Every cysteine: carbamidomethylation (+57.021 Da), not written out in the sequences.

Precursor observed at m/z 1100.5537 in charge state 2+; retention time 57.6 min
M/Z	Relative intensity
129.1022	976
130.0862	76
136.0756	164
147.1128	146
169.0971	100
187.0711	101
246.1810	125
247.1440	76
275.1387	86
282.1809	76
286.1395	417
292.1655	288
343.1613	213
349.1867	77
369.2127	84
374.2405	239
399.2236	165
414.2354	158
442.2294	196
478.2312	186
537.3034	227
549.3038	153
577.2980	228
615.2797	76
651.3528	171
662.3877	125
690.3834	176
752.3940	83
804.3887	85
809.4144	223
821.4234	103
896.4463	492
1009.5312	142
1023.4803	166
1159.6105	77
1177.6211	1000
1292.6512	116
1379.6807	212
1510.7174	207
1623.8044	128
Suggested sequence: YKGEVIMSDPAISGTNYGAVK
How sure: confident, 99%
Modified residues: none | Elemental formula: C97H154N24O32S | Theoretical neutral mass: 2199.0882 Da | Error: +2.1 ppm | Explained intensity: 91% | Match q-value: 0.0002 | Protein: ABC transporter, periplasmic substrate-binding protein (TDE_0386, Q73QQ7) | Residues: 159-179
Annotated peaks:
y1	147.1128
y2	246.1810
y4	374.2405
y5	537.3034
y7	752.3940
y8	809.4144
y9	896.4463
y10	1009.5312
y12	1177.6211
y13	1292.6512
y14	1379.6807
y15	1510.7174
y16	1623.8044
b2	292.1655
b3	349.1867
b4	478.2312
b5	577.2980
b6	690.3834
b7	821.4234
b9	1023.4803
y1-18	129.1022
y1-17	130.0862
y12-18	1159.6105
b2-17	275.1387
b7-17	804.3887
a5	549.3038
a6	662.3877
internal PA	169.0971
internal GE	187.0711
internal PAI	282.1809
internal GEV	286.1395
internal PAIS	369.2127
internal GEVI	399.2236
internal KGEV	414.2354
imm Y	136.0756

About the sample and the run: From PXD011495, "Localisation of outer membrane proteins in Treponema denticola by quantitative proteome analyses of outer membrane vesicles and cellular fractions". The biological source of the sample is Treponema denticola ATCC 35405. Conditions of this sample: strain: ATCC 35405. Protease: trypsin. Analysis was carried out on Q Exactive.